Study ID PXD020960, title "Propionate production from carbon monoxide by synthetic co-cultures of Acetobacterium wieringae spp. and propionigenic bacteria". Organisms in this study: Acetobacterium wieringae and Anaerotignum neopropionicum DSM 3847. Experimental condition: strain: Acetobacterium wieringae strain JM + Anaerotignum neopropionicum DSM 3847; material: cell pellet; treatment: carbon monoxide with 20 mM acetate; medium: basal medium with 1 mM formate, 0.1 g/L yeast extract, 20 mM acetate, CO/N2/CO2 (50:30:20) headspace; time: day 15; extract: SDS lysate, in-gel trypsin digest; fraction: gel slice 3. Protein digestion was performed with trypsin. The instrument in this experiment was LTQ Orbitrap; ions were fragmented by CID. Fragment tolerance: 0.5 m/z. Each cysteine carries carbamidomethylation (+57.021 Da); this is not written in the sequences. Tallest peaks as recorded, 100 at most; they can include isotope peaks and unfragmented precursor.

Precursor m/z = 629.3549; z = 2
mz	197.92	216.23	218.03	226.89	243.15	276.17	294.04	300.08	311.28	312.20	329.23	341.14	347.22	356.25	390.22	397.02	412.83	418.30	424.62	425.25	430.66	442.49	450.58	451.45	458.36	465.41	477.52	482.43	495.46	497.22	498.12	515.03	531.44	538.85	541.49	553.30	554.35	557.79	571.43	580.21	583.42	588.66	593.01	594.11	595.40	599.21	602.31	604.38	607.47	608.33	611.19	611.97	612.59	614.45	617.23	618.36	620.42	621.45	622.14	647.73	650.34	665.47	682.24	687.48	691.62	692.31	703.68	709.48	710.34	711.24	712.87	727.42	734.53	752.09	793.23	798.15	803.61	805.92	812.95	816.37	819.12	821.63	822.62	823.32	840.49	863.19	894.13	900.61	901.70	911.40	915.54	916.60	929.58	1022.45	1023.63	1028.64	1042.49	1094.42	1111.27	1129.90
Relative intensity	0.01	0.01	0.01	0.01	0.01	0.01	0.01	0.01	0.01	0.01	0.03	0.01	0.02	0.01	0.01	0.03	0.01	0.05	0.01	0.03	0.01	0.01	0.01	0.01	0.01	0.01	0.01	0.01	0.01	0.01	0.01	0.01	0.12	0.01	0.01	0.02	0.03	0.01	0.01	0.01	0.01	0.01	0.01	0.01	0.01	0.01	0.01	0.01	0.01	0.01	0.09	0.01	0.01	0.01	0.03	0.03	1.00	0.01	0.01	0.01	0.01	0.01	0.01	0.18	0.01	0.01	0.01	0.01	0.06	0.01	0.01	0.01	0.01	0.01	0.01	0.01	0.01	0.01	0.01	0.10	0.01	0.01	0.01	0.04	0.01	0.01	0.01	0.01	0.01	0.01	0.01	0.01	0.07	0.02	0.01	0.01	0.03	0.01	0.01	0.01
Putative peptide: QSIIEGVIAEAK 0.99
PTMs: none
Molecular formula: C55H96N14O19
Calculated mass: 1256.6976 Da
Explained intensity: 67%
Protein match: V-type proton ATPase subunit E (atpE, A0A136WD25)
Location: 80-91
Species: Anaerotignum neopropionicum
Order taken from the database: Q1-I3, G6-V7, E10-K12
Fragment matches: y3 (347.22), y4 (418.30), b4-NH3 (425.25), y5 (531.44), b5-NH3 (554.35), parent-H2O++ (620.42), y7 (687.48), b7-NH3 (710.34), b7-NH3 iso1 (711.24), y8 (816.37), y9 (929.58)